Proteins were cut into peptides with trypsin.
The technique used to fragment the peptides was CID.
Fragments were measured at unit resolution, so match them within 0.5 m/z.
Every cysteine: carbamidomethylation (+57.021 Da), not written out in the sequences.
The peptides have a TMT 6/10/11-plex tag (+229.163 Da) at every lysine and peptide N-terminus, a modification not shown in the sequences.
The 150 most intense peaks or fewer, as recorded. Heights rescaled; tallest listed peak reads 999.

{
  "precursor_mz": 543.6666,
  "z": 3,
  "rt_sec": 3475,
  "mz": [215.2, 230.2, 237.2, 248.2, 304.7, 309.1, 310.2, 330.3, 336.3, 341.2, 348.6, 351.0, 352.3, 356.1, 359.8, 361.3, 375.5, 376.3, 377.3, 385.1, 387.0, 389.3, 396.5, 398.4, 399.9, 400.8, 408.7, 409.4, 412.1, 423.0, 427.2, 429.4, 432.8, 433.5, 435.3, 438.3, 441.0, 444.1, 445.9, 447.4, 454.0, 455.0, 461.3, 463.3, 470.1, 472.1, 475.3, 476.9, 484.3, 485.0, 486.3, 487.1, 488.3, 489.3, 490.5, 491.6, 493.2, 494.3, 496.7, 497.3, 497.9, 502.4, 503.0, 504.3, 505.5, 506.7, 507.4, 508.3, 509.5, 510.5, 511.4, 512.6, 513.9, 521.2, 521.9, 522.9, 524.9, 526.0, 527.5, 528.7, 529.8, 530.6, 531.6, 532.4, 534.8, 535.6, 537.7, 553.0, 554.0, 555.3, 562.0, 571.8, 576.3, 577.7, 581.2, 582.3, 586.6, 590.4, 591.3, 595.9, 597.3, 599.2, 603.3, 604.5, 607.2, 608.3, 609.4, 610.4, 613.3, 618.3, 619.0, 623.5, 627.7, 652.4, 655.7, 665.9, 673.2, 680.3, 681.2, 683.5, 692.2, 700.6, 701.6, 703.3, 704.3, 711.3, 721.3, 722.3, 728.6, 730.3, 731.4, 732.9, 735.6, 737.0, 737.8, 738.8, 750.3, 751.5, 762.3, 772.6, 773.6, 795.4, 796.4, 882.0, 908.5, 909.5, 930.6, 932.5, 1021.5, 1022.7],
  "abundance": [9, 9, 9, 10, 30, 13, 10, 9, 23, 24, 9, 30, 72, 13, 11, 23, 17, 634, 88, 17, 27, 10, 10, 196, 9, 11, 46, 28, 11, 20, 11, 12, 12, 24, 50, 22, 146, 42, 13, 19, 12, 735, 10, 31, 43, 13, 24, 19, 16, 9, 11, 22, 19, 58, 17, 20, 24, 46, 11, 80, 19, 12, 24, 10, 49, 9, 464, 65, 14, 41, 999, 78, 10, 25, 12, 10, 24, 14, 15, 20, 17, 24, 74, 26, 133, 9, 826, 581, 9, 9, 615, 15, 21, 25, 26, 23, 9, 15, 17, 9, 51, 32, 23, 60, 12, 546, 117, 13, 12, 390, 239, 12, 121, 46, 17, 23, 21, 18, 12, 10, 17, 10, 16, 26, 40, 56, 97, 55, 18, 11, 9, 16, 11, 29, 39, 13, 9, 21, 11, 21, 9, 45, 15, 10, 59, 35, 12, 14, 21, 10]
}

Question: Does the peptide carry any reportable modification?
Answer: No, there is none to report.

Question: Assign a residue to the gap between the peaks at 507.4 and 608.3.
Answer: The residue mass of threonine (T) is 101.0, which matches the gap of 100.9.

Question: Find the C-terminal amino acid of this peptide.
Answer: K (lysine).

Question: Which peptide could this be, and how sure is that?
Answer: HTIVDILTMK (strong)

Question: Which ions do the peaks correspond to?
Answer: 376.3 y1 | 507.4 y2 | 608.3 y3 | 721.3 y4 | 475.3 y6 2+ | 524.9 y7 2+ | 795.4 b5 | 398.4 b5 2+ | 908.5 b6 | 455.0 b6 2+ | 1021.5 b7 | 511.4 b7 2+ | 562.0 b8 2+ | 627.7 b9 2+ | 553.0 b8-H2O 2+ | 618.3 b9-H2O 2+ | 537.7 prec-H2O 3+ | 377.3 y1 isotope | 508.3 y2 isotope | 609.4 y3 isotope | 722.3 y4 isotope | 796.4 b5 isotope | 909.5 b6 isotope | 1022.7 b7 isotope

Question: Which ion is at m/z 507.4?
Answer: m/z 507.4 corresponds to y2, i.e. the last 2 residues (MK), charge 1+.

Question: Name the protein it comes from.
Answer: Cytoskeleton-associated protein 2 (CKAP2, Q8WWK9), residues 500 to 509.

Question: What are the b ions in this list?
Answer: b5, b6, b7, b8 and b9.

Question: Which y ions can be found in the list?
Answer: y1, y2, y3, y4, y6 and y7.